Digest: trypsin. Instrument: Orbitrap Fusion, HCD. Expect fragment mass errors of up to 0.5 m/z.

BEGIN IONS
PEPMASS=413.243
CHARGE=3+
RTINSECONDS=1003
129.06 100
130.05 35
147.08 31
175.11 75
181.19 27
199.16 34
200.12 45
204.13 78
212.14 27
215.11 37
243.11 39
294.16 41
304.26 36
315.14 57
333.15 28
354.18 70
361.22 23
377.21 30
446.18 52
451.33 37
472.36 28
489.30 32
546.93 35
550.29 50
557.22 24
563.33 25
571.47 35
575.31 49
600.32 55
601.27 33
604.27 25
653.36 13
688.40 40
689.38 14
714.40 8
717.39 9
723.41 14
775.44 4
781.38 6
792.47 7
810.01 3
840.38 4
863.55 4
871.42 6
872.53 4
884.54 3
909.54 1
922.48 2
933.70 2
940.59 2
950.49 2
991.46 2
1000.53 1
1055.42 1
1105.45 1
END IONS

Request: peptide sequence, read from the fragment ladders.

The precursor ion (m/z 413.243, charge 3+) has a neutral mass of 1236.707 Da.

y ladder (C-terminus first), start = water + proton (19.018):
y1 147.08: +128.06 = K/Q
y2 204.13: +57.05 = G
y3 333.15: +129.02 = E
y4 446.18: +113.03 = L/I
y5 575.31: +129.13 = E
y6 688.40: +113.09 = L/I
y8 884.54: +196.14 = maybe P + V; order not shown
Intact peptide (MH+) less the final y ion: 353.17 = an open gap

The b series goes from the N-terminus, and its starting value is a proton (1.007):
b ion 354.18: +353.17 = an open gap
b ion 451.33: +97.15 = P
b ion 550.29: +98.96 = V
b ion 792.47: +242.18 = maybe E + L/I, or K/Q + N; order not shown

Combined: <353.17>PVLELEG(K/Q). These steps give only the mass of each gap. L stands for leucine or isoleucine, which have the same mass.

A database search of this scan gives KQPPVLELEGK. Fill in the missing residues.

KQP weighs 353.206, for the gap of 353.17.
Calculated mass 1236.708 Da; observed 1236.707 Da.

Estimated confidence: almost certain
Assigned peaks: {"y1-H2O or b2++": 129.06, "y1": 147.08, "y2": 204.13, "y3": 333.15, "b3": 354.18, "y4": 446.18, "b4": 451.33, "b5": 550.29, "y5-H2O": 557.22, "y5": 575.31, "y6": 688.40, "y6 isotope": 689.38, "b7-NH3": 775.44, "b7": 792.47, "y8": 884.54}